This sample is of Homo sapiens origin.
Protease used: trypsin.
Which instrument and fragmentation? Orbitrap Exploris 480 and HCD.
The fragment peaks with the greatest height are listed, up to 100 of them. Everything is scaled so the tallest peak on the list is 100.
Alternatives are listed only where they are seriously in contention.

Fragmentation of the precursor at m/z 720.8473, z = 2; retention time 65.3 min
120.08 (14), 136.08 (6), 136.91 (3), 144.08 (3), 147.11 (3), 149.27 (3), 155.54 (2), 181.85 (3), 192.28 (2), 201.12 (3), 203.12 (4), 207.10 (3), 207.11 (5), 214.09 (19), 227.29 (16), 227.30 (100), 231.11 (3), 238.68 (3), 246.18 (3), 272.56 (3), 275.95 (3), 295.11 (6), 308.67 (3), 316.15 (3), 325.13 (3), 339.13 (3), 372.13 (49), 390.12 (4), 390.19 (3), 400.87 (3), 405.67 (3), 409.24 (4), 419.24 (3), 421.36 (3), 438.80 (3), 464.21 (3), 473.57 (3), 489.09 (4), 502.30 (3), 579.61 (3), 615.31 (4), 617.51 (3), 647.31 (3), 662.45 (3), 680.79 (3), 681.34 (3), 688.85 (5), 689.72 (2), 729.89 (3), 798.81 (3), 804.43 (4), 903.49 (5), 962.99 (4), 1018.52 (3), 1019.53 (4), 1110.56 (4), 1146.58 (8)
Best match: FM(ox)QDVFTFYVK (firm, 99%)
Mods: oxidation on M2 | Share of listed intensity explained: 20% | Bond coverage: 8 of 10 | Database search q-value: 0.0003 | Source protein: Protocadherin-7 (PCDH7, O60245) | Position in protein: 639-649 | Organism: Homo sapiens
Annotated peaks:
120.08,F immonium
136.08,Y immonium
147.11,y1
231.11,b2-64
246.18,y2
295.11,b2
409.24,y3
615.31,y10-64^2
647.31,y10^2
688.85,p-64^2
804.43,y6
903.49,y7
1018.52,y8
1019.53,y8+i
1146.58,y9